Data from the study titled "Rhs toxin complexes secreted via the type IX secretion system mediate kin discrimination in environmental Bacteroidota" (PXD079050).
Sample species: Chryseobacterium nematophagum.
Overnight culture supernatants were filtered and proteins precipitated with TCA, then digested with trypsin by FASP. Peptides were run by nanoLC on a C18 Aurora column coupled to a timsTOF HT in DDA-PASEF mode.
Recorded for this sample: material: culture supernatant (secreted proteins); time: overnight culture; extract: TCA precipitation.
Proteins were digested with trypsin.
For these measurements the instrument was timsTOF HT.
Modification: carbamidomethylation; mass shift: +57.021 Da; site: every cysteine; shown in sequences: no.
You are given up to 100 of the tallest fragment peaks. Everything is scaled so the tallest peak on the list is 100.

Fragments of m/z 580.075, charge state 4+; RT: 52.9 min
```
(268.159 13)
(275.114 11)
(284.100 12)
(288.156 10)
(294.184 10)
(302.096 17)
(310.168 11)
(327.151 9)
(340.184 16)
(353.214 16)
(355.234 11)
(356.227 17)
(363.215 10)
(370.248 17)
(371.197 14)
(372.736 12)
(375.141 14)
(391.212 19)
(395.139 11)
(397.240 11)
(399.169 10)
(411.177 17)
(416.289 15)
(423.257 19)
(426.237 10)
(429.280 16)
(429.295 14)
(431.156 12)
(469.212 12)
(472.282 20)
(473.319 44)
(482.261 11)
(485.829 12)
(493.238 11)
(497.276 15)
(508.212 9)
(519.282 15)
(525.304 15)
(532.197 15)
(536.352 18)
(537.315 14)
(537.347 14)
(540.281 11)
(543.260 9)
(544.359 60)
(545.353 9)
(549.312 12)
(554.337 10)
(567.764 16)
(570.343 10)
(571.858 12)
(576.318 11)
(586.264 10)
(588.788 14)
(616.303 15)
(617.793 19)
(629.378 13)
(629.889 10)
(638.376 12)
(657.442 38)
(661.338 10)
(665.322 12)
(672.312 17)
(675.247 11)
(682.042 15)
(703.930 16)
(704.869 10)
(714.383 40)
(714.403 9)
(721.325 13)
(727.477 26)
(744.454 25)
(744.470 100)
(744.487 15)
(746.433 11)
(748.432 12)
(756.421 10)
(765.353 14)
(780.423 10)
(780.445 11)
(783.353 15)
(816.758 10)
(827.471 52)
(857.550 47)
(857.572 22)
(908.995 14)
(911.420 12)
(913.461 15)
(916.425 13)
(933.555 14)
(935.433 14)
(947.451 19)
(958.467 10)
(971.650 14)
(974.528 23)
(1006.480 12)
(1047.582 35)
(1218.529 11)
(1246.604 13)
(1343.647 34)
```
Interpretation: LQKLEEGDFDATILSLAGIKR
Certainty: 99%
Modified residues: none
Calculated monoisotopic mass: 2316.2689 Da
Matched intensity: 31%
Bonds covered: 11 of 20
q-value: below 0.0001
Measured neutral mass: 2316.271 Da
Order taken from the database: L1-K3, L4-D8, G18-R21
Labelled peaks:
ion	m/z
y4	473.32
y5	544.36
y6	657.44
y7	744.47
y7^2+	372.74
y8	857.55
y8^2+	429.28
y9^2+	485.83
y10^2+	536.35
y11^2+	571.86
y12^2+	629.38
y18^2+	974.53
b3	370.25
b8	913.46
b11	1246.60
b3-NH3	353.21
b7-H2O	780.42
b7-NH3^2+	391.21
b12-H2O^2+	665.32
internal-EGD	302.10
internal-LAGI	355.23